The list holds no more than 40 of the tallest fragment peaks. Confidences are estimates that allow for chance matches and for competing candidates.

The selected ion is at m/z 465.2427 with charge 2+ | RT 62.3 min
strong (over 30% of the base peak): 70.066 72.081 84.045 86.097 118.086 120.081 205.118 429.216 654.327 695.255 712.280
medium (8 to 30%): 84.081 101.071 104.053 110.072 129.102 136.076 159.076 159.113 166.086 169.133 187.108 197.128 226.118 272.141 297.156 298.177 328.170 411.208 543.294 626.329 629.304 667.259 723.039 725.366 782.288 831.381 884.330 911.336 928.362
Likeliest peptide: MPVTPQASV 99%
Modifications: none
Share of listed intensity explained: 47%
Backbone bonds with an ion: 5 of 8
Source protein: Serine/threonine-protein kinase D3 (PRKD3, O94806)
Location: 532-540
Residues whose order the peaks leave open: M1-V3, P5-Q6
Annotation: y1 = 118.086; y2 = 205.118; b3 = 328.170; b4 = 429.216; b6 = 654.327; b7 = 725.366; y2-H2O = 187.108; b4-H2O = 411.208; a6 = 626.329; PQA internal = 297.156; PVT internal = 298.177; imm P = 70.066; imm V = 72.081; imm Q-NH3 = 84.045; imm Q = 101.071; imm M = 104.053

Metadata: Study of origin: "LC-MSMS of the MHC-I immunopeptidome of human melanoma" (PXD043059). The sample is from Homo sapiens. Sample details: extract: MHC class I immunoprecipitated peptides. The peptides were not produced by a protease digestion step. The instrument used was orbitrap.